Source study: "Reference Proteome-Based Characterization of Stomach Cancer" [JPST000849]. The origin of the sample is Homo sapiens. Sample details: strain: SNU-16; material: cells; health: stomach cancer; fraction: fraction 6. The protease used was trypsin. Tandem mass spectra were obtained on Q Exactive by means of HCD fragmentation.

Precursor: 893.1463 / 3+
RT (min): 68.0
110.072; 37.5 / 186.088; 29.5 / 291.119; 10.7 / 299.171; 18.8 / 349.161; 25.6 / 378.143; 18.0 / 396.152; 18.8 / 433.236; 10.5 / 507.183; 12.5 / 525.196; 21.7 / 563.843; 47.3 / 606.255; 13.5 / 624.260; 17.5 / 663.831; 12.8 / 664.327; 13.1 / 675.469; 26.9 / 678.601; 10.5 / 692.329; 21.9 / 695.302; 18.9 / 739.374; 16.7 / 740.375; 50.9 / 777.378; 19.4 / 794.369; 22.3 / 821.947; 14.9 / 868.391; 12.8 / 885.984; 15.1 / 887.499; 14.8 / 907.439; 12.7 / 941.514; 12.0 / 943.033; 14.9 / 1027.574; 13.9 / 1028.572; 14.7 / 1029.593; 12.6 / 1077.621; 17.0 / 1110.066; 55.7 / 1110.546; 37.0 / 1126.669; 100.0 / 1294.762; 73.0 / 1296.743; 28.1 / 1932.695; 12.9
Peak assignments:
- 1126.669: y10
- 563.843: y10^2
- 1294.762: y12 +PA
- 821.947: y15^2 +PHN
- 885.984: y17^2 +GA
- 1027.574: y20^2 +AVL
- 396.152: b3 +EEH
- 525.196: b4 +E
- 624.260: b5 +V
- 695.302: b6 +A
- 794.369: b7 +V
- 907.439: b8 +L
- 692.329: b13^2
- 378.143: b3-H2O
- 507.183: b4-H2O
- 606.255: b5-H2O
- 349.161: internal-PHN
- 110.072: immonium H
Best hit: EEHEVAVLGAPHNPAPPTSTVIHIR(+6.02) (0.90)
Modifications: a heavy SILAC label on R25; Chemical formula: C112[13C]6H187N35O36; Theoretical neutral mass: 2676.4079 Da; Share of listed intensity explained: 53%; Bonds covered: 9 of 24; Organism: Homo sapiens; Neutral mass: 2676.417 Da